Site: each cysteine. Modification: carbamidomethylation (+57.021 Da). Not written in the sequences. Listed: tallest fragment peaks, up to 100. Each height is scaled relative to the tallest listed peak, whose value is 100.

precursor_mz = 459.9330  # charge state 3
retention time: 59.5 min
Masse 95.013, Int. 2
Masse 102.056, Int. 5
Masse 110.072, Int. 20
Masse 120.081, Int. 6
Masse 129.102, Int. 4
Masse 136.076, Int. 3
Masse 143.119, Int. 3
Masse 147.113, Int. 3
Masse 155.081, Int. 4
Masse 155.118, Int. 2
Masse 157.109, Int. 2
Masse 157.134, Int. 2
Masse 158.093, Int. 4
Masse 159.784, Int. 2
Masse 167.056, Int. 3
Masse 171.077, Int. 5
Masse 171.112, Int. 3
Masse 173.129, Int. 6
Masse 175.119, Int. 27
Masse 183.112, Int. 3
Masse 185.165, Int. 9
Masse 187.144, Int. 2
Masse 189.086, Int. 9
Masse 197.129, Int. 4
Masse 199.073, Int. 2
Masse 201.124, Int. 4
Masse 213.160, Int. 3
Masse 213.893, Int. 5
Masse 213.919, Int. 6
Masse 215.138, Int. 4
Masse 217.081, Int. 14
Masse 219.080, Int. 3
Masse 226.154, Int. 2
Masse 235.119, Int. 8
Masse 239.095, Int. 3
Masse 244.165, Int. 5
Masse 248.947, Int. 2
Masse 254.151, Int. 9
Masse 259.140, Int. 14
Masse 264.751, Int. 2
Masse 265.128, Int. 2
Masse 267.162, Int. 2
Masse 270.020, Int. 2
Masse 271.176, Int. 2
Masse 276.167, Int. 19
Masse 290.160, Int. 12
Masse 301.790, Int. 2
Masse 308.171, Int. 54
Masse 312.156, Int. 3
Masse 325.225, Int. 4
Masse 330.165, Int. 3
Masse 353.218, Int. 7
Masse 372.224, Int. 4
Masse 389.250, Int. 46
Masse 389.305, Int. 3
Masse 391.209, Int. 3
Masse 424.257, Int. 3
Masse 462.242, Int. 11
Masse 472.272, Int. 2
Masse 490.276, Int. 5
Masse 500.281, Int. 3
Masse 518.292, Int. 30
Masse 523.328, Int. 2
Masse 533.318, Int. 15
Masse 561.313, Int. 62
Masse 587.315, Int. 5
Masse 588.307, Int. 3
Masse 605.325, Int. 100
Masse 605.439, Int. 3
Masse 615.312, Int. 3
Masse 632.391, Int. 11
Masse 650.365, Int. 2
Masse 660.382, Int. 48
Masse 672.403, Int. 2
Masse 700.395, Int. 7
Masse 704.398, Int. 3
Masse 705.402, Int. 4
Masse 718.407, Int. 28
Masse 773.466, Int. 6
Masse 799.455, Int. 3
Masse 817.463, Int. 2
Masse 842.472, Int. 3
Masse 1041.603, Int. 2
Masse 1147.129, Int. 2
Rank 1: AVHPGVVLSEITR
Conf.: very high, 99%
Modified residues: none
Chemical formula: C61H104N18O18
Precursor mass error: -0.3 ppm
Bond coverage: 10 of 12
Termini: one end was not made by the enzyme
Residues the ladder does not order: A1-V2, P4-G5
Peak labels: 605.33 y5, 561.31 b6, 308.17 b3, 660.38 b7, 389.25 y3, 518.29 y4, 718.41 y6, 175.12 y1, 110.07 immonium H, 276.17 y2, 533.32 a6, 259.14 y2-NH3, 217.08 int SE, 290.16 b3-H2O, 462.24 b5, 632.39 a7, 185.17 int VL-CO, 189.09 int SE-CO, 254.15 int PGV, 235.12 int HP, 353.22 int PGVV, 700.40 y6-H2O, 773.47 b8, 173.13 int LS-CO, 587.32 y5-H2O, 102.06 immonium E, 372.22 y3-NH3, 155.08 int PG, 215.14 int IT, 158.09 y1-NH3, 197.13 int IT-H2O, 201.12 int LS, 143.12 a2, 312.16 int LSE-H2O, 500.28 y4-H2O, 330.17 int LSE, 391.21 int VHPG, 171.11 b2, 183.11 int LS-H2O, 213.16 int VL, 187.14 int IT-CO, 157.11 y1-H2O

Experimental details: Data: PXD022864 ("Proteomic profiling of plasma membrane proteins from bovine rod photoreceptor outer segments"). Species in the dataset: Bos taurus and Mus musculus. Recorded for this sample: material: retina serial section; section number: 2. The enzyme used for digestion was trypsin. The fragmentation method was HCD, and the measurements were made on Q Exactive HF.